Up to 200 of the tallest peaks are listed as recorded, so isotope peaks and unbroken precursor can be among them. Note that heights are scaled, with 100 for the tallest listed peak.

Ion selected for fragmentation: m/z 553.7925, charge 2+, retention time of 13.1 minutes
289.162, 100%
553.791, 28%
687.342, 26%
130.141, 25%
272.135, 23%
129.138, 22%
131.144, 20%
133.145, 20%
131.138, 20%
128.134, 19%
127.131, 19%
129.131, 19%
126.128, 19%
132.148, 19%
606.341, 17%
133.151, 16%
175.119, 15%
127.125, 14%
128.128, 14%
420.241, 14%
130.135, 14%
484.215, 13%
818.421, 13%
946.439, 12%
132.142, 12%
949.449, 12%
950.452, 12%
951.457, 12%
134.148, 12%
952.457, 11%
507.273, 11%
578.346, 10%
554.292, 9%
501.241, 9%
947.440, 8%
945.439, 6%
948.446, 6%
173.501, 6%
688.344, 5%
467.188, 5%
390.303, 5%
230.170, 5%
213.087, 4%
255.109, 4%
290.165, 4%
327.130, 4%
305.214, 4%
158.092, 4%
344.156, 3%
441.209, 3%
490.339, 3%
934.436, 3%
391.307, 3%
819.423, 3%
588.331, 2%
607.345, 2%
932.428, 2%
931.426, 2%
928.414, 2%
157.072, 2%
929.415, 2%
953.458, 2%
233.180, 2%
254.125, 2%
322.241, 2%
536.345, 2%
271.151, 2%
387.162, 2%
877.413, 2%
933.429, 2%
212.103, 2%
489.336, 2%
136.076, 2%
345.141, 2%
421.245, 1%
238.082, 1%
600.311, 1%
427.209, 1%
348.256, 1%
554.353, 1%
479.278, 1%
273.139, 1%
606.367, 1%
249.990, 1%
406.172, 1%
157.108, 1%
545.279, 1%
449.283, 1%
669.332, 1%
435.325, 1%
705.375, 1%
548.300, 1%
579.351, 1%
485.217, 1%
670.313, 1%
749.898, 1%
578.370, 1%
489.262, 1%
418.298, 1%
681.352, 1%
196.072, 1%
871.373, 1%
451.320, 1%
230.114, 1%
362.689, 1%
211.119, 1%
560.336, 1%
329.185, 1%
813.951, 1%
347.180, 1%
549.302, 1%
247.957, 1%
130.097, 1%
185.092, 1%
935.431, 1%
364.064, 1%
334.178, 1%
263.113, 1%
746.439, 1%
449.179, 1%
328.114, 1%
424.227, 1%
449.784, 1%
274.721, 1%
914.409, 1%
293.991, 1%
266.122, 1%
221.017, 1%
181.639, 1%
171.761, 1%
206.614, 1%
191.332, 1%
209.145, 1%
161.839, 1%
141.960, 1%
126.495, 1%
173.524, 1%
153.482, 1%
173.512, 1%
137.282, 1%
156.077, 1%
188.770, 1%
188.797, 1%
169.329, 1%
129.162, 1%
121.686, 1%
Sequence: [TMTpro]-DSVPDNR
Match confidence: 0.95
Elemental formula: C39[13C]7H76N12[15N]2O17
Matched intensity: 76%
Backbone bonds with an ion: 5 of 6
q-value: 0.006
Measured neutral mass: 1105.570 Da
Order not fixed by the main ion series: P4-D5
Fragment ions: reporter (126.13), reporter (127.13), reporter (127.13), reporter (128.13), reporter (128.13), reporter (129.13), reporter (129.14), reporter (130.14), reporter (130.14), reporter (131.14), reporter (131.14), reporter (132.14), reporter (132.15), reporter (133.15), reporter (133.15), reporter (134.15), y1-H2O (157.11), y1-NH3 (158.09), y1 (175.12), internal PD-CO (185.09), internal PD (213.09), y2-H2O (271.15), y2-NH3 (272.14), y2-NH3 M+1 (273.14), y2 (289.16), y2 M+1 (290.17), tag ion (305.21), internal PDN (327.13), y3-NH3 (387.16), b1 (420.24), b1 M+1 (421.25), a2 (479.28), y4-NH3 (484.22), y4-NH3 M+1 (485.22), b2-H2O (489.26), y4 (501.24), b2 (507.27), parent-NH3^2 (545.28), parent^2 (553.79), parent^2 M+1 (554.29), a3 (578.35), a3 M+1 (579.35), b3-H2O (588.33), y5 (600.31), b3 (606.34), b3 M+1 (607.35), y6-H2O (669.33), y6-NH3 (670.31), y6 (687.34), y6 M+1 (688.34), b5 (818.42), b5 M+1 (819.42)

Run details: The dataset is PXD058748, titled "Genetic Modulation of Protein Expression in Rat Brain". The analysed material came from Rattus norvegicus. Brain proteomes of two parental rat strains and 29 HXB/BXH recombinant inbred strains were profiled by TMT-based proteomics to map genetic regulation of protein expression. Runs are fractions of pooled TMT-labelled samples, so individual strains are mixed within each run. Sample conditions: material: whole brain. Enzymatic digestion was performed using trypsin. Tandem mass spectra were obtained on Orbitrap Fusion by means of HCD fragmentation.